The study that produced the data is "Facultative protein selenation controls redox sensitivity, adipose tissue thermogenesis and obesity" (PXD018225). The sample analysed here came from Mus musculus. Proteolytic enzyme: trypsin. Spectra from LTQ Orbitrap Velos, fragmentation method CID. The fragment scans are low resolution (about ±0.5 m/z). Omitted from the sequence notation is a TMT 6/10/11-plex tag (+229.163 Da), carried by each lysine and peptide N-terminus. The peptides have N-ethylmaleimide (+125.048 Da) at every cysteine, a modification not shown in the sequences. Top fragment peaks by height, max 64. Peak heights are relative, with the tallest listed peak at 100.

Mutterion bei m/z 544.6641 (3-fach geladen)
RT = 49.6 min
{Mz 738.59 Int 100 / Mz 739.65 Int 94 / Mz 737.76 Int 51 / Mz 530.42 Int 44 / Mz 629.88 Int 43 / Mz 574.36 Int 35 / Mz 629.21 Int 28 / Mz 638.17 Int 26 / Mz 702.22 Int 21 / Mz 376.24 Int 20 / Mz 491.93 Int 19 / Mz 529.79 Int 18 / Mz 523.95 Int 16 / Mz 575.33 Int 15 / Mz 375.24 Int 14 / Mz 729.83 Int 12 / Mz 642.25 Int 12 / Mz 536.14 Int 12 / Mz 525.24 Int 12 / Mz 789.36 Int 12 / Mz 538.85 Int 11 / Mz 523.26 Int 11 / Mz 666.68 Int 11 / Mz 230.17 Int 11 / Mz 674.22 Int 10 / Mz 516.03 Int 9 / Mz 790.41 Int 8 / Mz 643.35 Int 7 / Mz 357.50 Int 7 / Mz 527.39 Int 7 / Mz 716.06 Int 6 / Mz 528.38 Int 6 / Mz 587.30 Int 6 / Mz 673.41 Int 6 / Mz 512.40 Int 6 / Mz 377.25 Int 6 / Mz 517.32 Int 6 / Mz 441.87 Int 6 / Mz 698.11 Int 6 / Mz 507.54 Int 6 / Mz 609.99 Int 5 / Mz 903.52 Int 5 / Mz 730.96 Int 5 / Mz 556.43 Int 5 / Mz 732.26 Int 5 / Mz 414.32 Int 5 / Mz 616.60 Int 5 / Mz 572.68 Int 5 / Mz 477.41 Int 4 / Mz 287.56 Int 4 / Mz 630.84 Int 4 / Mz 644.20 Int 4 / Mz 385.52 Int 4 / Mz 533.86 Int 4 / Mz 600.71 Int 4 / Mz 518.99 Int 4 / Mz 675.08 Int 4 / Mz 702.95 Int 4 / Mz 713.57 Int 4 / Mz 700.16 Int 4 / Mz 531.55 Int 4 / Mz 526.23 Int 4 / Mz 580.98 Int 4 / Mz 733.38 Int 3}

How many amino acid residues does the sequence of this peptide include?
Length: 9 residues.

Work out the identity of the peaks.
y1+ +K = 376.24, y2+ +T = 477.41, y3+ +P = 574.36, y7++ = 609.99, y8++ +I = 666.68, b2+ +AI = 414.32, b3+ +C = 642.25, b4+ +F = 789.36, b6++ +LR = 529.79, b8++ +PT = 629.21, y3-H2O+ = 556.43, prec-H2O+++ = 538.85, y1+ 13C = 377.25, y3+ 13C = 575.33

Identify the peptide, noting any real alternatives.
AICFLRPTK
Est. probability: 0.99
Could also be: none

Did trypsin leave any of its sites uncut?
Zero missed sites.